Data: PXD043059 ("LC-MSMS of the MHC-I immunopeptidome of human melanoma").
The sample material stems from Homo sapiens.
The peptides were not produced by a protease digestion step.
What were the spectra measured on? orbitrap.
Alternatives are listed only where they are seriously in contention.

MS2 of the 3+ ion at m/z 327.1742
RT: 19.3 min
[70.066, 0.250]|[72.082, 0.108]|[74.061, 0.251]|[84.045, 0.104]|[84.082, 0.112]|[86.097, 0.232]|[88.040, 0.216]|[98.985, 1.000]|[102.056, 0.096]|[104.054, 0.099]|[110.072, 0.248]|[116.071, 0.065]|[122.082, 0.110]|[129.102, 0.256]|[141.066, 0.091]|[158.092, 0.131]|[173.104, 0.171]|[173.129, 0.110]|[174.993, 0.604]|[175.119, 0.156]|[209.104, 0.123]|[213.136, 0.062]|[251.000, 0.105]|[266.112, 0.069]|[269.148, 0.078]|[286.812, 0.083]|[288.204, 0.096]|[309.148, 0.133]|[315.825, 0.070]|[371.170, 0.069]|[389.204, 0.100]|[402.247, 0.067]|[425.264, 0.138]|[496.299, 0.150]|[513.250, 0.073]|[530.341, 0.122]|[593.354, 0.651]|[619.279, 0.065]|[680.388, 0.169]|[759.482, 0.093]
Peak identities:
y1	175.119
y2	288.204
y3	425.264
y3^2	213.136
y4	496.299
y5	593.354
y6	680.388
y7-NH3^2	389.204
a2	158.092
imm P	70.066
imm L/I	86.097
imm H	110.072
Candidates, best first: {"NANSPAHLR": "99%"}
Calculated mass: 978.4995 Da | Mass error: +1.3 ppm | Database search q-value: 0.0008 | Order not shown by the fragments: N1-N3